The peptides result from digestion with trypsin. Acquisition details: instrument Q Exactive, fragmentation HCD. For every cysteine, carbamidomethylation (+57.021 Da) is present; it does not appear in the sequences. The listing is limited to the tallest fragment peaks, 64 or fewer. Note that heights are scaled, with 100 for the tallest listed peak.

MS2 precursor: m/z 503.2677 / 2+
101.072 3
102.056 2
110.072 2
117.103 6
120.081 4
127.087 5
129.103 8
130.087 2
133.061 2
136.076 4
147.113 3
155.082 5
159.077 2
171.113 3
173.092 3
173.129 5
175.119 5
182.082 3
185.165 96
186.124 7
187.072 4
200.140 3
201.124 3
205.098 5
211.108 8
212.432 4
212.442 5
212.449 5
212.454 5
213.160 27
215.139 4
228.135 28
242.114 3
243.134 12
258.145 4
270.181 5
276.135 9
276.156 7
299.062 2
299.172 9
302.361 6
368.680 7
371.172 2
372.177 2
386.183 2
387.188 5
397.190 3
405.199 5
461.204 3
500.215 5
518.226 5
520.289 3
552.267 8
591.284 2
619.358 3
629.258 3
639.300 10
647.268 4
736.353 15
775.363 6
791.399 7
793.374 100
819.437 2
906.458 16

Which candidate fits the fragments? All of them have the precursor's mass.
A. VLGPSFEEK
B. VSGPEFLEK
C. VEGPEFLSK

Best fit: A

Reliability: confident, 99%
Assigned peaks: [(102.056, "imm. E"), (120.081, "imm. F"), (127.087, "int(GP-CO)"), (129.103, "y1-H2O+"), (130.087, "y1-NH3+"), (147.113, "y1+"), (155.082, "int(GP)"), (171.113, "int(LG)"), (185.165, "a2+"), (213.160, "b2+"), (242.114, "int(GPS)"), (258.145, "y2-H2O+"), (270.181, "b3+"), (276.156, "y2+"), (368.680, "y6++"), (387.188, "y3-H2O+"), (397.190, "y7++"), (405.199, "y3+"), (461.204, "int(PSFE)"), (552.267, "y4+"), (639.300, "y5+"), (736.353, "y6+"), (775.363, "y7-H2O+"), (793.374, "y7+"), (906.458, "y8+")]